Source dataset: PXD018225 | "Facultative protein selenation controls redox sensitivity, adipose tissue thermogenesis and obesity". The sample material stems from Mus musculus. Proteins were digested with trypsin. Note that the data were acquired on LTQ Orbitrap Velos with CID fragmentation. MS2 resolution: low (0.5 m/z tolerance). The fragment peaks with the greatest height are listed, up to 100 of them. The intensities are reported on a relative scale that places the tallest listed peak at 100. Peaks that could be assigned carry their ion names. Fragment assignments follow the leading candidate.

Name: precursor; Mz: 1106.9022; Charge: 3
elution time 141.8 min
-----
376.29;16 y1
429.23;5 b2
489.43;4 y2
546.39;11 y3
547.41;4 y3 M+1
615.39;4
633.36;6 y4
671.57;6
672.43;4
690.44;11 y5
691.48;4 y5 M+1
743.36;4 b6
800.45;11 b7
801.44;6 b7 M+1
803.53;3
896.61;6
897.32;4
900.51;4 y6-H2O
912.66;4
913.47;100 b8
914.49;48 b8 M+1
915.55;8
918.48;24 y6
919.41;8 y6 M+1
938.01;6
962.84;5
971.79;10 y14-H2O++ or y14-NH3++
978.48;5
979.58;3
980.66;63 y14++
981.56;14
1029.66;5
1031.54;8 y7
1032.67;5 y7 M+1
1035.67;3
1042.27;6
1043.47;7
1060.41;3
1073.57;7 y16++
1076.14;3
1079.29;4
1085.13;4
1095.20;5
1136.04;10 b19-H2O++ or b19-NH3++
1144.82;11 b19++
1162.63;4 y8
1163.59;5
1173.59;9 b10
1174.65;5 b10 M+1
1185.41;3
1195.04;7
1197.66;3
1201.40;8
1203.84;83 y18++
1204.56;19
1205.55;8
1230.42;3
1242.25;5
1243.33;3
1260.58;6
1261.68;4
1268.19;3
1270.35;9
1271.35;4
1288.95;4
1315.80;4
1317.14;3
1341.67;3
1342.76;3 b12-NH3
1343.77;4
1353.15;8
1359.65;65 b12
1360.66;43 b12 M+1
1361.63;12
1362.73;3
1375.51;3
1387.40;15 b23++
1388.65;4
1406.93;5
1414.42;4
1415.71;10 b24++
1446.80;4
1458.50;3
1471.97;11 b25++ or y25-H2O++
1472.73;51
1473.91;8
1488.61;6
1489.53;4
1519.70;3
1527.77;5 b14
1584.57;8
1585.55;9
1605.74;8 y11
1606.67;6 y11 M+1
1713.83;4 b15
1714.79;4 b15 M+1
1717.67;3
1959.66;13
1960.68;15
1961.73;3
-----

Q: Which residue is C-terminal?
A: K = lysine.

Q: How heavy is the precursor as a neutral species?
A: Taking the proton mass 1.00728 off the m/z and then multiplying by 3 gives 3317.685 Da.

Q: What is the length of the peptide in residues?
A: It has 26 residues.

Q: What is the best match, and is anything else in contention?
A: (tmt)-QASVGAGIPYSVPAWSC(nem)QMIC(nem)GSGLK(tmt), firm, 99%

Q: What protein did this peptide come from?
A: Acetyl-CoA acetyltransferase, cytosolic (Acat2, Q8CAY6), residues 72 to 97; number of other genes with the same peptide: 1.

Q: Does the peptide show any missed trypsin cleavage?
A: Missed cleavages: none.

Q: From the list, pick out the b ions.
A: b2, b6, b7, b8, b10, b12, b14, b15, b19, b23 and b24.

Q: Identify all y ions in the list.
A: y1, y2, y3, y4, y5, y6, y7, y8, y11, y14, y16 and y18.